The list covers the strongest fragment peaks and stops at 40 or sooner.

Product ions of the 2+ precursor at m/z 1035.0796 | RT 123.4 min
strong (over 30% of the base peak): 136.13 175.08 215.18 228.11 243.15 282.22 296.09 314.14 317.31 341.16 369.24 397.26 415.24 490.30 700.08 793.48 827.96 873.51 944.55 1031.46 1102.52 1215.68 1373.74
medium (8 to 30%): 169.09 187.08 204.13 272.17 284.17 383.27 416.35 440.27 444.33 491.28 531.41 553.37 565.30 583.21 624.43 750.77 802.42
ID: EIATPAISALASAASALDVIGK [confident]
Mods: none; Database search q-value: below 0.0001; Source protein: Uncharacterized protein (SPN3US_0053, G5DEE6); Residues: 314-335; Species: Salmonella phage
Fragment ions: 204.13: y2 | 317.31: y3 | 531.41: y5 | 802.42: y8 | 873.51: y9 | 944.55: y10 | 1031.46: y11 | 1102.52: y12 | 1215.68: y13 | 1373.74: y15 | 827.96: y18++ | 243.15: b2 | 314.14: b3 | 415.24: b4 | 583.21: b6 | 187.08: y2-NH3 | 296.09: b3-H2O | 397.26: b4-H2O | 565.30: b6-H2O | 215.18: a2

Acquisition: Origin (species): Salmonella phage SPN3US. Proteolysis: trypsin. The instrument in this experiment was Orbitrap Fusion Lumos. Fragment masses are of low resolution, good to about 0.5 m/z.